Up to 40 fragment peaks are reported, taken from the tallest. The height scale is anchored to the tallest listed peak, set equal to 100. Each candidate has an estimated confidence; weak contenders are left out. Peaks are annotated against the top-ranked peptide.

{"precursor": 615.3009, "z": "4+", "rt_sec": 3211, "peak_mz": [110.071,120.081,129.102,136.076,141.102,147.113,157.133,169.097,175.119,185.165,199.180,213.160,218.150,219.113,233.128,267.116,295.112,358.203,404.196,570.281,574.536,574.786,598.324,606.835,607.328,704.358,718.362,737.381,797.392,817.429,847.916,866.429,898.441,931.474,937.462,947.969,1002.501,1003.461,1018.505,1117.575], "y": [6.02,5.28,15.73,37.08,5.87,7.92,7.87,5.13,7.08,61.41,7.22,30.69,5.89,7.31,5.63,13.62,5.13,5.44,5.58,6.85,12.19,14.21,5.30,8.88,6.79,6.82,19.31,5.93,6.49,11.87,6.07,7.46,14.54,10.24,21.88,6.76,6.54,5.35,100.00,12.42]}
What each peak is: 110.07 imm. H; 120.08 imm. F; 129.10 y1-H2O; 136.08 imm. Y; 147.11 y1; 233.13 a2; 574.54 y21(4+); 574.79 y21(4+) isotope; 704.36 y12(2+); 797.39 y14(2+); 847.92 y15(2+); 898.44 y16(2+); 947.97 y17(2+)
Best candidate: YPATMVTTADHDDRVVPAHSFK
Est. probability: 0.90
Other candidates: none in contention
Modified residues: none
Chemical formula: C108H164N30O34S
Precursor mass error: -0.1 ppm
Intensity explained: 27%
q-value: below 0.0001
Precursor neutral mass: 2457.174 Da
Order not shown by the fragments: P2-M5, A9-D10, H11-F21

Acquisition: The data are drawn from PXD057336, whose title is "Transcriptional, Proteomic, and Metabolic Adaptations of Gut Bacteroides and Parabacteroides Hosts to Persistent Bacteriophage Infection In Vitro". Protease used: trypsin. Spectra from Orbitrap Exploris 480, fragmentation method HCD.